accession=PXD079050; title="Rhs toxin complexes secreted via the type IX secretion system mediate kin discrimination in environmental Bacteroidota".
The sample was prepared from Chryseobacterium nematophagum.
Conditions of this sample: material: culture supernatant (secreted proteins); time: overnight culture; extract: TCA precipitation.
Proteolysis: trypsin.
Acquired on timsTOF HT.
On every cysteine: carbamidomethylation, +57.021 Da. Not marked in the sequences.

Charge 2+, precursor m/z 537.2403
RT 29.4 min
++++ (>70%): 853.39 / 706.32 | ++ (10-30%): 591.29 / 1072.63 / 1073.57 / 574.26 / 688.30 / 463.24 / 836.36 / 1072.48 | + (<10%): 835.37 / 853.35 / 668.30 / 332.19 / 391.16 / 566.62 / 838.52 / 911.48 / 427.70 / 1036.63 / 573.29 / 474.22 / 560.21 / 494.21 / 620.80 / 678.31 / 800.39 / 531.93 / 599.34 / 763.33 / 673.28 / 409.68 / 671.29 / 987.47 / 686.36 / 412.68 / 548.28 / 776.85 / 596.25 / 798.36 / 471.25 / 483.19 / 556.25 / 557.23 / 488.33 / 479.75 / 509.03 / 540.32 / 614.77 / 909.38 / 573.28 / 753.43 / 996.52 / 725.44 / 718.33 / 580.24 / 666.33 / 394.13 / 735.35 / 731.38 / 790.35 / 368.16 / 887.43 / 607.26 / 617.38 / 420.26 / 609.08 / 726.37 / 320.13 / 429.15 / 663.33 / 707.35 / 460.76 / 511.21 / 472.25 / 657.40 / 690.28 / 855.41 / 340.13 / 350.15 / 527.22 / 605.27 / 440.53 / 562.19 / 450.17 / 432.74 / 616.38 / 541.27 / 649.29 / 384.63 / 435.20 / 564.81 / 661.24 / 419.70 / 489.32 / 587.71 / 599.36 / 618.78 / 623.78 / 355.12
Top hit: GYFDQMGQK, probability 0.99
Mods: none; Chemical formula: C47H68N12O15S; Calculated mass: 1072.4648 Da; Precursor mass error: +1.2 ppm; Bonds covered: 5 of 8; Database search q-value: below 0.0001; Neutral mass: 1072.466 Da
Fragment annotation:
853.39,y7
706.32,y6
591.29,y5
574.26,y5-NH3
688.30,y6-H2O
463.24,y4
836.36,y7-NH3
835.37,y7-H2O
332.19,y3
391.16,FDQ internal
483.19,b4
368.16,b3
350.15,b3-H2O